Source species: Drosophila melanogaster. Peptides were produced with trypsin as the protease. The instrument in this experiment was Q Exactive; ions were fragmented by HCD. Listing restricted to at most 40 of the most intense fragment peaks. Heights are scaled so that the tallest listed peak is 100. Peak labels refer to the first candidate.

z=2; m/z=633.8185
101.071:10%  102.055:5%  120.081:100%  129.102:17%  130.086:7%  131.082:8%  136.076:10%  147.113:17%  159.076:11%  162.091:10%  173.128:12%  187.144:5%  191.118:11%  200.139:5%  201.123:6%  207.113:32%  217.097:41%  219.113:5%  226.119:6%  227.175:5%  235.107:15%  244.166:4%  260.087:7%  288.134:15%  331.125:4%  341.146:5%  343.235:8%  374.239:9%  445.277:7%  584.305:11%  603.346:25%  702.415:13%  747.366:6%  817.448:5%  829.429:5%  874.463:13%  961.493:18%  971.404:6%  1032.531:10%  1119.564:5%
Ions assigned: y1 +K (147.113), y3 +NI (374.239), y4 +A (445.277), y6 +GT (603.346), y7 +V (702.415), y8 +D (817.448), y9 +G (874.463), y10 +S (961.493), y11 +A (1032.531), y12 +S (1119.564), b2 +FS (235.107), y1-H2O (129.102), y1-NH3 (130.086), b2-H2O (217.097), b3-H2O (288.134), a2 (207.113), internal-SA-CO (131.082), internal-SA (159.076), internal-SGD (260.087), internal-ASGD (331.125), F immonium (120.081)
Plausible peptides:
1. FSASGDVGTANIK (confidence 99%)
Elemental formula: C54H87N15O20; Theoretical neutral mass: 1265.6252 Da; Precursor error: -2.2 ppm; Share of listed intensity explained: 74%; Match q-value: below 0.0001; From protein: Proliferating cell nuclear antigen (PCNA, P17917); Location: 169-181; Observed mass: 1265.622 Da; Order not shown by the fragments: G8-T9, N11-I12